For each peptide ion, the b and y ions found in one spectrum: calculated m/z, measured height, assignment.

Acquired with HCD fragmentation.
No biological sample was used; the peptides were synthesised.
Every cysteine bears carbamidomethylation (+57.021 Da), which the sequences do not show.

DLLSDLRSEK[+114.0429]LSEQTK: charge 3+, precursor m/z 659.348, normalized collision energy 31
(817.921,1000) = y13++
(874.463,820) = y14++
(229.118,340) = b2
(716.891,280) = y11++
(774.405,180) = y12++
(592.294,60) = y5
(342.202,50) = b3
(248.160,40) = y2
(660.349,40) = y10++
(705.378,40) = y6
(147.113,20) = y1
(376.219,20) = y3
(947.516,20) = y7
(429.234,10) = b4
(474.261,10) = y7++
(505.262,10) = y4

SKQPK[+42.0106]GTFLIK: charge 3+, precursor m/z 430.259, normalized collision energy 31
(344.193,1000) = b3
(678.419,810) = y6
(216.134,700) = b2
(147.113,620) = y1
(260.197,510) = y2
(520.349,290) = y4
(473.292,260) = y8++
(373.281,240) = y3
(945.577,170) = y8
(441.246,150) = b4
(621.397,130) = y5
(668.373,100) = b6
(848.524,90) = y7
(221.126,60) = b4++
(601.369,60) = y10++
(424.766,50) = y7++
(916.489,50) = b8
(515.290,30) = b9++
(611.351,30) = b5
(769.420,30) = b7
(306.179,20) = b5++
(260.678,10) = y4++
(311.202,10) = y5++
(1029.573,10) = b9

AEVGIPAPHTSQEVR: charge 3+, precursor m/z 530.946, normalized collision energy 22
(561.289,1000) = y10++
(695.875,620) = y13++
(646.341,460) = y12++
(201.087,260) = b2
(477.244,140) = y8++
(470.261,70) = b5
(300.155,60) = b3
(357.177,60) = b4
(617.831,60) = y11++
(531.289,50) = y4
(953.480,40) = y8
(618.321,30) = y5
(274.187,20) = y2
(512.762,20) = y9++
(760.397,10) = y14++
(1121.570,10) = y10

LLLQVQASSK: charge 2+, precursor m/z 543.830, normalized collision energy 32
(860.484,1000) = y8
(227.175,990) = b2
(619.341,740) = y6
(747.400,570) = y7
(520.273,290) = y5
(392.214,240) = y4
(321.177,150) = y3
(430.745,130) = y8++
(973.568,130) = y9
(340.259,80) = b3
(234.145,70) = y2
(374.203,50) = y7++
(147.113,40) = y1
(468.318,30) = b4
(487.287,10) = y9++
(567.386,10) = b5

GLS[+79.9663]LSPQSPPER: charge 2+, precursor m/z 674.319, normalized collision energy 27
(810.410,1000) = y7
(897.442,390) = y8
(498.267,320) = y4
(585.299,160) = y5
(405.709,120) = y7++
(538.227,70) = b5
(1010.527,70) = y9
(338.111,40) = b3
(171.113,30) = b2
(175.119,30) = y1
(449.225,30) = y8++
(713.358,30) = y6
(401.214,20) = y3
(645.808,10) = y11++

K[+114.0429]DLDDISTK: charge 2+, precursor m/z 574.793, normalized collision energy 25
(791.415,1000) = y7
(906.441,610) = y8
(335.193,450) = y3
(678.330,450) = y6
(448.277,440) = y4
(358.172,430) = b2
(701.310,300) = b5
(563.304,250) = y5
(471.256,240) = b3
(814.394,240) = b6
(248.160,230) = y2
(147.113,180) = y1
(586.283,140) = b4
(901.426,120) = b7
(1002.474,100) = b8

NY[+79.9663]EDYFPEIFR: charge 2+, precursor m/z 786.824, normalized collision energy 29
(661.367,1000) = y5
(808.435,460) = y6
(1215.568,370) = y9
(358.080,340) = b2
(1086.526,300) = y8
(971.499,230) = y7
(602.149,210) = b4
(487.122,110) = b3
(322.187,100) = y2
(765.213,90) = b5
(435.271,60) = y3
(175.119,50) = y1
(912.281,50) = b6
(564.314,40) = y4
(1458.598,30) = y10

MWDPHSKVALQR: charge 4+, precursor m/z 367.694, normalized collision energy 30
(487.299,1000) = y4
(469.780,630) = y8++
(416.262,540) = y3
(586.367,480) = y5
(303.178,430) = y2
(801.494,430) = y7
(345.873,330) = y9+++
(518.307,330) = y9++
(175.119,240) = y1
(313.523,220) = y8+++
(714.462,200) = y6
(433.154,160) = b3
(401.251,140) = y7++
(318.127,100) = b2
(208.634,30) = y3++
(938.553,30) = y8
(575.820,20) = y10++